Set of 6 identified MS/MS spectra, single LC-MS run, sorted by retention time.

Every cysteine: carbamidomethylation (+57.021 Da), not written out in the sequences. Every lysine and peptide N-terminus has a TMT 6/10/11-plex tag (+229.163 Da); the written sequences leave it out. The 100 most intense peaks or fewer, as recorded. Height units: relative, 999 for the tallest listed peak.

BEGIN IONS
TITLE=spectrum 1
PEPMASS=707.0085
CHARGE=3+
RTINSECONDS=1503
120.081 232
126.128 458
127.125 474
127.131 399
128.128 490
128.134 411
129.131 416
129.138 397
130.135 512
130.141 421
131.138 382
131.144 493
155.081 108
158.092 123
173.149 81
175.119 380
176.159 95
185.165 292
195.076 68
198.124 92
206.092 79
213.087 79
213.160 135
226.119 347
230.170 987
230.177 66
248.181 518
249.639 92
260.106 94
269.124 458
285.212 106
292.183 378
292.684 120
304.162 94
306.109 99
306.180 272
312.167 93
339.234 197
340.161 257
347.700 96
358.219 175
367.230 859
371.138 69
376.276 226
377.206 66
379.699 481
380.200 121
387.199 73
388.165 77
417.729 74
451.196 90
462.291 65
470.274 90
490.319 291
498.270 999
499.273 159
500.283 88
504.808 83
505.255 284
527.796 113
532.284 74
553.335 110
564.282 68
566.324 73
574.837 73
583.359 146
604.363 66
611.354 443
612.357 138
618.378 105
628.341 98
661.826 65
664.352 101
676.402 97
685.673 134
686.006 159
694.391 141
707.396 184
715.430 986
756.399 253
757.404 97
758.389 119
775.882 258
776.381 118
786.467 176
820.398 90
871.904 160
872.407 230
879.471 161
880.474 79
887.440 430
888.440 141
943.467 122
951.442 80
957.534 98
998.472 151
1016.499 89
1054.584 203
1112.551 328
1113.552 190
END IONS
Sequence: HMIM(+15.99)ANPQMQQLM(+15.99)ER
Probability: 99%
PTMs: oxidation on M4 and oxidation on M13
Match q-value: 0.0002
From protein: Ubiquilin-4 (Ubqln4, D4A3P1)
Location: 211-225
Taxon: Rattus norvegicus
Observed mass: 2118.004 Da
Fragment ions: 175.119 y1; 304.162 y2; 451.196 y3; 564.282 y4; 820.398 y6; 951.442 y7; 367.230 b1; 498.270 b2; 249.639 b2²⁺; 611.354 b3; 306.180 b3²⁺; 758.389 b4; 379.699 b4²⁺; 943.467 b6; 158.092 y1-NH3; 387.199 y3-CH4SO; 500.283 y4-CH4SO; 628.341 y5-CH4SO; 756.399 y6-CH4SO; 887.440 y7-CH4SO; 1112.551 y9-CH4SO; 694.391 b4-CH4SO; 879.471 b6-CH4SO; 339.234 a1; 470.274 a2; 583.359 a3; 685.673 prec-CH4SO³⁺; 340.161 int NPQ; 388.165 int QMQ; 230.170 intact tag; 126.128 reporter; 127.125 reporter; 127.131 reporter; 128.128 reporter; 128.134 reporter; 129.131 reporter; 129.138 reporter; 130.135 reporter; 130.141 reporter; 131.138 reporter; 131.144 reporter; 380.200 b4²⁺ 13C; 499.273 b2 13C; 612.357 b3 13C; 686.006 prec-CH4SO³⁺ 13C; 757.404 y6-CH4SO 13C; 880.474 b6-CH4SO 13C; 888.440 y7-CH4SO 13C; 1113.552 y9-CH4SO 13C

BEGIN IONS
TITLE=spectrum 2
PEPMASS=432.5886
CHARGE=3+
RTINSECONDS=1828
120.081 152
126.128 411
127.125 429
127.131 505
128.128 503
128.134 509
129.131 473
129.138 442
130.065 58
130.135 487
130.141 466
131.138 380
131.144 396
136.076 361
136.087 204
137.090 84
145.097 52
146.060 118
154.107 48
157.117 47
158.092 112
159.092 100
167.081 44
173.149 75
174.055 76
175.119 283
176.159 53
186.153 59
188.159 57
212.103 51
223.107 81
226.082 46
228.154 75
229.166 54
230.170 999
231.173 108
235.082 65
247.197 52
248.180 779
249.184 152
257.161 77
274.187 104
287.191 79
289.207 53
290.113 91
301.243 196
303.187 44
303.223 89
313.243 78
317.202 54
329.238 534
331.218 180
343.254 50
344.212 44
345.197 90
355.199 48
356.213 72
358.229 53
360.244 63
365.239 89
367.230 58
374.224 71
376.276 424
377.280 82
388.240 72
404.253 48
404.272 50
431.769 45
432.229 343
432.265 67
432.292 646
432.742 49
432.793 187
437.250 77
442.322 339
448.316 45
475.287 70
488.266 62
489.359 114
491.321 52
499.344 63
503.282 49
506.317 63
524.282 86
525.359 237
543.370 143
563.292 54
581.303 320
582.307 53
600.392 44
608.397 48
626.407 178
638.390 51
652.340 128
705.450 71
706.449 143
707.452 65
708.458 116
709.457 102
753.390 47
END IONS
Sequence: VLTTAGSYVR
Probability: 99%
PTMs: only the fixed ones
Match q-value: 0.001
From protein: AP-1 complex subunit gamma (Ap1g1, A0A8I5Y697)
Location: 453-462
Taxon: Rattus norvegicus
Observed mass: 1294.744 Da
Fragment ions: 175.119 y1; 274.187 y2; 437.250 y3; 524.282 y4; 581.303 y5; 652.340 y6; 753.390 y7; 329.238 b1; 442.322 b2; 543.370 b3; 158.092 y1-NH3; 257.161 y2-NH3; 563.292 y5-H2O; 525.359 b3-H2O; 626.407 b4-H2O; 301.243 a1; 136.076 immonium Y; 230.170 intact tag; 126.128 reporter; 127.125 reporter; 127.131 reporter; 128.128 reporter; 128.134 reporter; 129.131 reporter; 129.138 reporter; 130.135 reporter; 130.141 reporter; 131.138 reporter; 131.144 reporter; 231.173 intact tag 13C; 582.307 y5 13C

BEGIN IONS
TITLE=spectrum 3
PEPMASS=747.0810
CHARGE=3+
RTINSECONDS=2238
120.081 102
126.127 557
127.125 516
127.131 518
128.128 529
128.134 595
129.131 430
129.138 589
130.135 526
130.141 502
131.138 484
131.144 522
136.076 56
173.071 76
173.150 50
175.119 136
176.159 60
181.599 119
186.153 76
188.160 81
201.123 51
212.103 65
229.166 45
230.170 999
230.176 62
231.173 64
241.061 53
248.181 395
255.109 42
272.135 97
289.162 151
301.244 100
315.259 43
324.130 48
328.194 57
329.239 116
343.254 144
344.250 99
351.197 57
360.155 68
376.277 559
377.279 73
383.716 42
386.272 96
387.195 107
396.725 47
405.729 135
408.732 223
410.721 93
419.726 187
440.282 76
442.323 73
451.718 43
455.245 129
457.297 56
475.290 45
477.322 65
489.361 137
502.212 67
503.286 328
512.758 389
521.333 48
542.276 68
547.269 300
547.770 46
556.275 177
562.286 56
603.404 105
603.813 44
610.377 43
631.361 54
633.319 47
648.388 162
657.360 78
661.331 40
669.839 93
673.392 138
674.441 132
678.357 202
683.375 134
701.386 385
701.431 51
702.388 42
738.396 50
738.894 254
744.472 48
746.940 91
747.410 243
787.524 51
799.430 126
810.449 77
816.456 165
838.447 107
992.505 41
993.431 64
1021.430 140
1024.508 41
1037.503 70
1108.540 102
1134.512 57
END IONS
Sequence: LCPTHADSLNNLANIK
Probability: 99%
PTMs: only the fixed ones
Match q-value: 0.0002
From protein: UDP-N-acetylglucosamine--peptide N-acetylglucosaminyltransferase 110 kDa subunit (Ogt, P56558)
Location: 312-327
Taxon: Rattus norvegicus
Observed mass: 2238.221 Da
Fragment ions: 376.277 y1; 489.361 y2; 603.404 y3; 674.441 y4; 787.524 y5; 343.254 b1; 503.286 b2; 701.386 b4; 838.447 b5; 419.726 b5²⁺; 455.245 b6²⁺; 1024.508 b7; 512.758 b7²⁺; 556.275 b8²⁺; 669.839 b10²⁺; 683.375 b4-H2O; 410.721 b5-H2O²⁺; 547.269 b8-H2O²⁺; 603.813 b9-H2O²⁺; 661.331 b10-NH3²⁺; 315.259 a1; 475.290 a2; 673.392 a4; 810.449 a5; 324.130 int HAD; 230.170 intact tag; 126.127 reporter; 127.125 reporter; 127.131 reporter; 128.128 reporter; 128.134 reporter; 129.131 reporter; 129.138 reporter; 130.135 reporter; 130.141 reporter; 131.138 reporter; 131.144 reporter; 231.173 intact tag 13C; 377.279 y1 13C; 547.770 b8-H2O²⁺ 13C; 702.388 b4 13C

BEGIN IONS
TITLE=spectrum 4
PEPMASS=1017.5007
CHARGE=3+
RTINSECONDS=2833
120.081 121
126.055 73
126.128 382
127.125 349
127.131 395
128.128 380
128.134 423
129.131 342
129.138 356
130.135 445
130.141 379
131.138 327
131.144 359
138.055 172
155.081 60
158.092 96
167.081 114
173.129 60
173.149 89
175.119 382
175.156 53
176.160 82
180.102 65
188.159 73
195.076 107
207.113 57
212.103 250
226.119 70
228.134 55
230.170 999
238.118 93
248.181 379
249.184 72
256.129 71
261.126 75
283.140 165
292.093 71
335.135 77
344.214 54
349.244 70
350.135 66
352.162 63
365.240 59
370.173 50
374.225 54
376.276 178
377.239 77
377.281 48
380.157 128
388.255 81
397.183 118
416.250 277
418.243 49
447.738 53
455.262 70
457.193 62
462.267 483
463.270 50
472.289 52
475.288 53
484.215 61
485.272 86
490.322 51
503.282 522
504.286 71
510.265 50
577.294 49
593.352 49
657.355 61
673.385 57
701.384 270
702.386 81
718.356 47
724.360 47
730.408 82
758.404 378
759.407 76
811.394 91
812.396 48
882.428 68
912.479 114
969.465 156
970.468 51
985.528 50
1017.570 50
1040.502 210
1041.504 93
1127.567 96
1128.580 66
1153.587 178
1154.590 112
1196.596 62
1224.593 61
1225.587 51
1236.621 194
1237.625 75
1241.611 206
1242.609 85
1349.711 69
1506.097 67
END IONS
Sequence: WSPTGPGTNNPNANLM(+15.99)LASASFDSTVR
Probability: 99%
PTMs: oxidation on M16
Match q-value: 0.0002
From protein: F-box-like/WD repeat-containing protein TBL1XR1 (Tbl1xr1, A6IHE1)
Location: 399-425
Taxon: Rattus norvegicus
Observed mass: 3049.480 Da
Fragment ions: 175.119 y1; 462.267 y4; 577.294 y5; 724.360 y6; 811.394 y7; 882.428 y8; 969.465 y9; 1040.502 y10; 1153.587 y11; 416.250 b1; 503.282 b2; 701.384 b4; 758.404 b5; 912.479 b7; 1127.567 b9; 1241.611 b10; 158.092 y1-NH3; 1236.621 y12-CH4SO; 1349.711 y13-CH4SO; 485.272 b2-H2O; 1224.593 b10-NH3; 388.255 a1; 475.288 a2; 673.385 a4; 730.408 a5; 212.103 int GPG; 238.118 int PTG-H2O; 256.129 int PTG; 283.140 int PNA; 350.135 int SFD; 370.173 int PGTN; 397.183 int NPNA; 484.215 int PGTNN; 510.265 int PNANL; 120.081 immonium F; 230.170 intact tag; 126.128 reporter; 127.125 reporter; 127.131 reporter; 128.128 reporter; 128.134 reporter; 129.131 reporter; 129.138 reporter; 130.135 reporter; 130.141 reporter; 131.138 reporter; 131.144 reporter; 463.270 y4 13C; 504.286 b2 13C; 702.386 b4 13C; 759.407 b5 13C; 812.396 y7 13C; 970.468 y9 13C; 1041.504 y10 13C; 1128.580 b9 13C; 1154.590 y11 13C; 1225.587 b10-NH3 13C; 1237.625 y12-CH4SO 13C; 1242.609 b10 13C

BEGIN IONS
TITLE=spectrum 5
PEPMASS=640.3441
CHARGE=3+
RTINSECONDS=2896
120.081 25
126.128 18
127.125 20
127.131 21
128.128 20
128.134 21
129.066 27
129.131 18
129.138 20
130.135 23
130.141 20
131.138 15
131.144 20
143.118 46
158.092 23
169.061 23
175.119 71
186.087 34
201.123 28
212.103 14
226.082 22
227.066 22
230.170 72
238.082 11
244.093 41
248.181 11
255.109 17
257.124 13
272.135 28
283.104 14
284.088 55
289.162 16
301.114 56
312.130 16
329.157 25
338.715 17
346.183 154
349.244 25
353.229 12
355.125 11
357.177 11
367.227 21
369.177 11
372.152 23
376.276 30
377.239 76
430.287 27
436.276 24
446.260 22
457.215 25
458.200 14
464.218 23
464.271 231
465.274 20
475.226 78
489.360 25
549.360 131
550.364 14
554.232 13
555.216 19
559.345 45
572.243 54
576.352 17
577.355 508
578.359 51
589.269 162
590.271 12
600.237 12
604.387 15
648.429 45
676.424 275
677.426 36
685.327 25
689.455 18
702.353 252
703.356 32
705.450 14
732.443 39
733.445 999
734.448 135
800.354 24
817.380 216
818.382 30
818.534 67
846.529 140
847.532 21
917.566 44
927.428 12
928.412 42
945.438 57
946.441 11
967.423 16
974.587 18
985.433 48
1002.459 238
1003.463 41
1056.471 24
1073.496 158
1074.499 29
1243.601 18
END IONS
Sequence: FSLVGIAGQDLNEGNR
Probability: 99%
PTMs: only the fixed ones
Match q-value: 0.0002
Observed mass: 1918.010 Da
Fragment ions: 175.119 y1; 289.162 y2; 346.183 y3; 475.226 y4; 589.269 y5; 702.353 y6; 817.380 y7; 945.438 y8; 1002.459 y9; 1073.496 y10; 1243.601 y12; 377.239 b1; 464.271 b2; 577.355 b3; 676.424 b4; 733.445 b5; 846.529 b6; 917.566 b7; 974.587 b8; 158.092 y1-NH3; 272.135 y2-NH3; 329.157 y3-NH3; 457.215 y4-H2O; 458.200 y4-NH3; 572.243 y5-NH3; 685.327 y6-NH3; 800.354 y7-NH3; 927.428 y8-H2O; 928.412 y8-NH3; 464.218 y8-H2O²⁺; 985.433 y9-NH3; 1056.471 y10-NH3; 446.260 b2-H2O; 559.345 b3-H2O; 349.244 a1; 436.276 a2; 549.360 a3; 648.429 a4; 705.450 a5; 818.534 a6; 129.066 int AG; 186.087 int GQ; 201.123 int SL; 244.093 int QD; 257.124 int AGQ; 301.114 int GQD; 357.177 int QDL; 372.152 int AGQD; 120.081 immonium F; 230.170 intact tag; 126.128 reporter; 127.125 reporter; 127.131 reporter; 128.128 reporter; 128.134 reporter; 129.131 reporter; 129.138 reporter; 130.135 reporter; 130.141 reporter; 131.138 reporter; 131.144 reporter; 465.274 b2 13C; 550.364 a3 13C; 578.359 b3 13C; 590.271 y5 13C; 677.426 b4 13C; 703.356 y6 13C; 734.448 b5 13C; 818.382 y7 13C; 847.532 b6 13C; 946.441 y8 13C; 1003.463 y9 13C; 1074.499 y10 13C

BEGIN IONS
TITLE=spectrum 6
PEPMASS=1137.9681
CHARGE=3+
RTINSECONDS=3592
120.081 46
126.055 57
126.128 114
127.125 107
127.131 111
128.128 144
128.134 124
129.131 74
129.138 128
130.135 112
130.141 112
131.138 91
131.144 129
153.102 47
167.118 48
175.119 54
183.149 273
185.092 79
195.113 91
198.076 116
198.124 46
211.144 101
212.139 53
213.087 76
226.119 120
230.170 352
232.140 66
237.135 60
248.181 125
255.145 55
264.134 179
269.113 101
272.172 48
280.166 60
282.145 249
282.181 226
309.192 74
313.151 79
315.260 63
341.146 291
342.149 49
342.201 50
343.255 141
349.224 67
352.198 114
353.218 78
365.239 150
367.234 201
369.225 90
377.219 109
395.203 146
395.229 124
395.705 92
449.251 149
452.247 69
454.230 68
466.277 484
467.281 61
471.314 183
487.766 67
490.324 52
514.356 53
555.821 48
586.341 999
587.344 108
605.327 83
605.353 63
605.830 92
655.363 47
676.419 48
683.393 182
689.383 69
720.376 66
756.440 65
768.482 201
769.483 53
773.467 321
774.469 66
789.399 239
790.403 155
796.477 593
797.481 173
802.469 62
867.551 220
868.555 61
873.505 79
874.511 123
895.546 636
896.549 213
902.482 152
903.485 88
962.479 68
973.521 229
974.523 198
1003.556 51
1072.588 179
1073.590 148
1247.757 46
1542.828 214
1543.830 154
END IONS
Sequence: LQDPLVPIAAPMPPSIPQSNLETPPLPPPR
Probability: 99%
PTMs: only the fixed ones
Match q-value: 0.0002
From protein: Synaptojanin-1 (Synj1, Q62910)
Location: 1257-1286
Taxon: Rattus norvegicus
Observed mass: 3410.882 Da
Fragment ions: 175.119 y1; 272.172 y2; 369.225 y3; 466.277 y4; 676.419 y6; 773.467 y7; 874.511 y8; 1003.556 y9; 1542.828 y14; 343.255 b1; 471.314 b2; 586.341 b3; 683.393 b4; 796.477 b5; 895.546 b6; 1247.757 b10; 255.145 y2-NH3; 352.198 y3-NH3; 449.251 y4-NH3; 756.440 y7-NH3; 315.260 a1; 768.482 a5; 867.551 a6; 167.118 int PP-CO; 183.149 int PL-CO; 185.092 int PS; 195.113 int PP; 198.124 int PQ-CO; 211.144 int PL; 213.087 int DP; 226.119 int PQ; 264.134 int PPS-H2O; 282.145 int PPS; 282.181 int PIA; 313.151 int PQS; 341.146 int QDP; 353.218 int PIAA; 395.229 int PPSI; 454.230 int QDPL; 230.170 intact tag; 126.128 reporter; 127.125 reporter; 127.131 reporter; 128.128 reporter; 128.134 reporter; 129.131 reporter; 129.138 reporter; 130.135 reporter; 130.141 reporter; 131.138 reporter; 131.144 reporter; 342.149 int QDP 13C; 467.281 y4 13C; 587.344 b3 13C; 769.483 a5 13C; 774.469 y7 13C; 797.481 b5 13C; 868.555 a6 13C; 896.549 b6 13C; 1543.830 y14 13C

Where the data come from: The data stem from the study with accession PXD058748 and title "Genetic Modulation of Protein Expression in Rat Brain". Sample source (organism): Rattus norvegicus. Experimental condition: material: whole brain. enzyme=trypsin. Spectra were acquired by HCD fragmentation; the instrument was Orbitrap Fusion.